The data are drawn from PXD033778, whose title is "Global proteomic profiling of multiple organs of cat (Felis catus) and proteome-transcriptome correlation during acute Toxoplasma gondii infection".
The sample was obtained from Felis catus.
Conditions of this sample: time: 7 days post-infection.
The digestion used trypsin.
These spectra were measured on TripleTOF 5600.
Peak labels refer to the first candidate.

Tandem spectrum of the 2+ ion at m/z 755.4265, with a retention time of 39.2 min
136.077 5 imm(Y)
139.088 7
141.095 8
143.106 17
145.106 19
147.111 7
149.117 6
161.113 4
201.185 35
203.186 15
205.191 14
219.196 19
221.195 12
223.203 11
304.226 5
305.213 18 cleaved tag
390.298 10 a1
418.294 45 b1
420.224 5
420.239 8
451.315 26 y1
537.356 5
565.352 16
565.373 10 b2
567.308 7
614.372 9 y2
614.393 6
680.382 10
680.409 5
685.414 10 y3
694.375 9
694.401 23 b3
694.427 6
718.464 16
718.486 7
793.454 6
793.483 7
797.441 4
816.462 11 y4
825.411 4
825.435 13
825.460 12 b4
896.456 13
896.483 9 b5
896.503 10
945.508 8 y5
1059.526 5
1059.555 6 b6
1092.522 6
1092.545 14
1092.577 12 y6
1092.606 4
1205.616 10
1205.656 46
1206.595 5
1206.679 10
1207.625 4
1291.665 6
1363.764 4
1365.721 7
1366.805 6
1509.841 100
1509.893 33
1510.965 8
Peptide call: (itraq8)-LFEMAYK(itraq8), 99%
Modifications: an iTRAQ 8-plex tag on the N-terminus and an iTRAQ 8-plex tag on K7
Chemical formula: C57[13C]14H112N14[15N]2O17S
Monoisotopic mass: 1508.8522 Da
Precursor mass error: -9.1 ppm
Explained intensity: 26%
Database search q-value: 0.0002
Source protein: Stress-70 protein, mitochondrial (HSPA9, A0ABI7Z9Y6)
Taxon: Felis catus
Observed mass: 1508.838 Da